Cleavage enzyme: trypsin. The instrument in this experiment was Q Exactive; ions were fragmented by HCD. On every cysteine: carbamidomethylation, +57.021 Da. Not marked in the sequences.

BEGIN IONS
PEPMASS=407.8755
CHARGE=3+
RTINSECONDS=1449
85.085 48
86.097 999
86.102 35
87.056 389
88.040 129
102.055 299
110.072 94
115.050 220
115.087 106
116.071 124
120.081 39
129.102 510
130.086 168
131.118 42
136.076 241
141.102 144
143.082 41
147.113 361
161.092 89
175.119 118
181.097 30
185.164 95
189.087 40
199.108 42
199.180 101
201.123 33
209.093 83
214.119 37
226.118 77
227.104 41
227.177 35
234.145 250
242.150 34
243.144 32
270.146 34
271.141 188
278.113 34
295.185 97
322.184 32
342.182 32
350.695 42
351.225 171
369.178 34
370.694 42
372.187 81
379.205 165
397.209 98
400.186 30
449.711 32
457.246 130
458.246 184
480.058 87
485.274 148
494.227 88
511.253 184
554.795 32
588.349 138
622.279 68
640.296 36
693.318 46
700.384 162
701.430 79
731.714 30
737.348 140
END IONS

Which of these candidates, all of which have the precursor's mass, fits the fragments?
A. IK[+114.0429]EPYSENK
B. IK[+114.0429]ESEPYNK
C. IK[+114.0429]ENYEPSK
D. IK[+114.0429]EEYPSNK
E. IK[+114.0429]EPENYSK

The answer is E. Series b and y, matched ions: 6 for A, 5 for B, 6 for C, 5 for D and 9 for E.

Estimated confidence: very high, 99%
Fragment ions: 147.113 is y1; 234.145 is y2; 397.209 is y3; 199.108 is y3++; 511.253 is y4; 640.296 is y5; 737.348 is y6; 369.178 is y6++; 485.274 is b3; 129.102 is y1-H2O; 130.086 is y1-NH3; 494.227 is y4-NH3; 622.279 is y5-H2O; 86.097 is imm(L/I); 87.056 is imm(N); 102.055 is imm(E); 136.076 is imm(Y)